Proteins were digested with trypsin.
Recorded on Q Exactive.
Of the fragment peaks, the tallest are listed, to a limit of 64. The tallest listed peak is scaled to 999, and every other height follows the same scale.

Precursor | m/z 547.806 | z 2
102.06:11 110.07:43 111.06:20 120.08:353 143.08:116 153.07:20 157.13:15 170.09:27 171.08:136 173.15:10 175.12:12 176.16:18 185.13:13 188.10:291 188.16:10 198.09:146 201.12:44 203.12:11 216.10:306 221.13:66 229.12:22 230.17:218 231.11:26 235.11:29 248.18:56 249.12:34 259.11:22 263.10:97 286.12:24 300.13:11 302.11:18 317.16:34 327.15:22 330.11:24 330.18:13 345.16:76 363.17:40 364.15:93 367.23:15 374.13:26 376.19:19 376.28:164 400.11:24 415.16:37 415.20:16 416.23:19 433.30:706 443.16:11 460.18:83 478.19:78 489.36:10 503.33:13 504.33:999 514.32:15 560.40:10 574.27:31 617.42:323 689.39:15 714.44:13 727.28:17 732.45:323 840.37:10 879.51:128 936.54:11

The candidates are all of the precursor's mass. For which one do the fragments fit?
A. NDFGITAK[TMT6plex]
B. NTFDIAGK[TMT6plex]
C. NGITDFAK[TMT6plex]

B: NTFDIAGK[TMT6plex]. A count of matched b and y ions gives 1 for A, 9 for B and 1 for C.

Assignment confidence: 0.99
Fragment assignments: 120.08 (imm. F); 157.13 (int. IA-CO); 185.13 (int. IA); 188.10 (a2); 198.09 (b2-H2O); 201.12 (int. DI-CO); 216.10 (b2); 221.13 (int. TF-CO); 229.12 (int. DI); 230.17 (cleaved tag); 231.11 (int. TF-H2O); 235.11 (int. FD-CO); 249.12 (int. TF); 263.10 (int. FD); 345.16 (b3-H2O); 363.17 (b3); 364.15 (int. TFD); 376.19 (int. FDI); 376.28 (y1); 433.30 (y2); 460.18 (b4-H2O); 478.19 (b4); 504.33 (y3); 617.42 (y4); 714.44 (y5-H2O); 732.45 (y5); 879.51 (y6)